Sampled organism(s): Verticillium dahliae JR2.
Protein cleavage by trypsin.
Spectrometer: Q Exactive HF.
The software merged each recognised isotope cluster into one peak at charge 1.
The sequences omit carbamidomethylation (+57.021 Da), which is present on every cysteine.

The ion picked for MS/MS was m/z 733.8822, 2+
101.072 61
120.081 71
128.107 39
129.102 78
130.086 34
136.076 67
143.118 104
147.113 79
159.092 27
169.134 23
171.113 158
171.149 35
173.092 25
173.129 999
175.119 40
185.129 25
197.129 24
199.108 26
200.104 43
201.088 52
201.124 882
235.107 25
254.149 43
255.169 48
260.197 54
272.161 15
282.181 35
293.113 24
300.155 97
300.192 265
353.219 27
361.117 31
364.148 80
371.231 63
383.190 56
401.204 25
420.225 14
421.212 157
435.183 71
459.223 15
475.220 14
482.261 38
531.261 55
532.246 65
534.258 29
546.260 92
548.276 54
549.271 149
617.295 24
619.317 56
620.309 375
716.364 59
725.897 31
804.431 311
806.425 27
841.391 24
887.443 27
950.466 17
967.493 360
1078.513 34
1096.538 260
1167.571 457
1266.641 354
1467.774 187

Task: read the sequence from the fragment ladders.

Since the precursor at m/z 733.8822 has charge 2+, its neutral mass is 1465.750 Da.

From the C-terminus, the y series, with water plus one proton (19.018) as its origin:
y1 147.113: +128.095 = K
y2 260.197: +113.084 = L/I
y3 420.225: +160.028 = C(+57.02)
y4 549.271: +129.046 = tentatively E
y5 620.309: +71.038 = A
y7 804.431: +184.122 = a gap, perhaps A + L/I
y8 967.493: +163.062 = Y
y9 1096.538: +129.045 = E
y10 1167.571: +71.033 = A
y11 1266.641: +99.070 = V
MH+ exceeds the last y ion by 200.12, corresponding to a gap, perhaps L/I + S, or T + V

b-ion ladder, read starting at the N-terminus, from a single proton (1.007):
b2 201.124: +200.117 = a gap, perhaps L/I + S, or T + V
b3 300.192: +99.068 = V
b4 371.231: +71.039 = A

Result: [gap 200.117]VAEY[gap 184.122]A[gap 129.046]CLK, incomplete where a mass is shown. Mass does not tell L from I, so L stands for either.

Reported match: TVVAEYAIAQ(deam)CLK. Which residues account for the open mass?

- TV: calculated 200.116, observed 200.117
- AI: calculated 184.121, observed 184.122
- Q(deam): calculated 129.043, observed 129.046
Whole peptide: calculated 1465.749 Da, measured 1465.750.

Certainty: 95%
Peak annotations:
129.10,y1-18
130.09,y1-17
136.08,Imm-Y
143.12,internal VA-28
147.11,y1
171.11,internal VA
173.09,internal AE-28
173.13,a2
185.13,internal AI
201.09,internal AE
201.12,b2
235.11,internal YA
260.20,y2
282.18,b3-18
293.11,internal EY
300.16,internal VAE
300.19,b3
353.22,b4-18
361.12,internal AQ(deam)C
364.15,internal AEY
371.23,b4
420.23,y3
482.26,b5-18
531.26,y4-18
532.25,y4-17
549.27,y4
620.31,y5
716.36,b7-18
804.43,y7
950.47,y8-17
967.49,y8
1078.51,y9-18
1096.54,y9
1167.57,y10
1266.64,y11